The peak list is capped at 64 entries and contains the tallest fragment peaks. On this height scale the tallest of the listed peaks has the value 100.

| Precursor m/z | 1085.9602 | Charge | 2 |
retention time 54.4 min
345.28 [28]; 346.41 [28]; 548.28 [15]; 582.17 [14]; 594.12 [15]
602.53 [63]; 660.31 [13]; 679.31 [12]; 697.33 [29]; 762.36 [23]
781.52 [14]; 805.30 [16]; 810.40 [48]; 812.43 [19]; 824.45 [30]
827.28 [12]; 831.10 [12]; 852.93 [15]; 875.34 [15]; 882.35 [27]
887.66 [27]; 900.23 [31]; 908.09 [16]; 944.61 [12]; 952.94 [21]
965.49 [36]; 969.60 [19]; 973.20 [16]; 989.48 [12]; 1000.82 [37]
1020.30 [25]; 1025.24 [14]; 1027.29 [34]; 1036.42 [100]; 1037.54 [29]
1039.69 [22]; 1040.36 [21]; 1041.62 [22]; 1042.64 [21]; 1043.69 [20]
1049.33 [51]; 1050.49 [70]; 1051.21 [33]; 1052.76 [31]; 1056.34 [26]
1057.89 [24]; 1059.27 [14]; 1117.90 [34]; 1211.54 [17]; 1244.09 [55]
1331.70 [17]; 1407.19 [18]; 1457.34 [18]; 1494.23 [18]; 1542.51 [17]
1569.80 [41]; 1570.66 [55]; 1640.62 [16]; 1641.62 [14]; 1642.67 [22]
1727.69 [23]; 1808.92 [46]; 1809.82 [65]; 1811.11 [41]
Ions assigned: y3 (345.28) | b4 (582.17) | y6 (602.53) | b5-H2O (679.31) | b5 (697.33) | b6 (810.40) | y9 (887.66) | b8-H2O (1036.42) | y11 (1117.90) | b13 (1569.80) | b14 (1640.62) | b14 M+1 (1641.62) | b15 (1727.69) | b16-H2O (1808.92) | b16-NH3 (1809.82)
Proposed sequence: (-17.03)-QNLY(+79.97)DLDEDDDGIASVPTK, probability 0.99
PTMs: cyclisation to pyroglutamate on the N-terminus and phosphorylation on Y4 | Formula: C89H136N21O40P | Precursor error: +3.1 ppm | Cleavages seen: 9 of 18 | From protein: Polymerase delta-interacting protein 3 (POLDIP3, Q9BY77) | Species: Homo sapiens | Measured neutral mass: 2169.906 Da | Stretches of unproven order: Q1-Y4, D7-E8, D11-I13, P17-K19

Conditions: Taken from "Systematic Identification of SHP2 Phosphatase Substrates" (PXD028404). Sample source (organism): Homo sapiens. Conditions of this sample: strain: HEK293 SHP2 knockout; material: cells; genotype: SHP2 C459S/D425A substrate-trapping mutant; treatment: EGF; extract: global, PT66 phosphotyrosine antibody and PolyMAC enrichment. Digest: trypsin. These are CID spectra acquired on LTQ Orbitrap Velos. Expect fragment mass errors of up to 0.5 m/z.